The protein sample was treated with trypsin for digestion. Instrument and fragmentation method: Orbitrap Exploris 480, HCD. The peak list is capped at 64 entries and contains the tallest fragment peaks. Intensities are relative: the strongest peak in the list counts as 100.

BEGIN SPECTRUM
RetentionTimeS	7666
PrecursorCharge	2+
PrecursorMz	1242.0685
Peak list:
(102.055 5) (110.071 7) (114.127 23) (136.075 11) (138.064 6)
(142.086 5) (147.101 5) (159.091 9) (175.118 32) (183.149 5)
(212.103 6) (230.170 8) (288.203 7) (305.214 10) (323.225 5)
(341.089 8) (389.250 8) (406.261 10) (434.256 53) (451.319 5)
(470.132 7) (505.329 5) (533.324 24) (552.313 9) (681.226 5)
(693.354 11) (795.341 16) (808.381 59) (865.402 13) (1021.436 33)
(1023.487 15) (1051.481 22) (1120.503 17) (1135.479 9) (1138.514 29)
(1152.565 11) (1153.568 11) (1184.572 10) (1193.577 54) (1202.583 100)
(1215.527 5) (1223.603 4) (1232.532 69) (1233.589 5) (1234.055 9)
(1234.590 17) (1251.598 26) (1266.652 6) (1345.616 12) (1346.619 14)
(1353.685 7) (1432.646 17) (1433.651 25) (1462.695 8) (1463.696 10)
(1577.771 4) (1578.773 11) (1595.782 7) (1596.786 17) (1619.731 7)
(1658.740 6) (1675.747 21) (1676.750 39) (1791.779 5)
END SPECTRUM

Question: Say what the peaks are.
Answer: 175.118 [y1] | 288.203 [y2] | 389.250 [y3] | 552.313 [y4] | 795.341 [y5] | 1021.436 [y7] | 1135.479 [y8] | 1232.532 [y9] | 1345.616 [y10] | 1432.646 [y11] | 1675.747 [y13] | 434.256 [b1] | 533.324 [b2] | 693.354 [b3] | 808.381 [b4] | 865.402 [b5] | 1051.481 [b6] | 1138.514 [b7] | 1251.598 [b8] | 1462.695 [b10] | 1120.503 [b7-H2O] | 1233.589 [b8-H2O] | 406.261 [a1] | 505.329 [a2] | 1023.487 [a6] | 1223.603 [a8] | 212.103 [int. PN] | 470.132 [int. PEY[Phospho]] | 681.226 [int. PNPEY[Phospho]] | 102.055 [imm E] | 136.075 [imm Y] | 159.091 [imm W] | 305.214 [whole tag] | 1346.619 [y10+i] | 1433.651 [y11+i] | 1463.696 [b10+i] | 1676.750 [y13+i]

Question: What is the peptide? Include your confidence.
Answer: [TMTpro]-EVC[Carbamidomethyl]DGWSLPNPEY[Phospho]YTLR
Confidence: good
Alternatives: [TMTpro]-EVC[Carbamidomethyl]DGWSLPNPEYY[Phospho]TLR (speculative)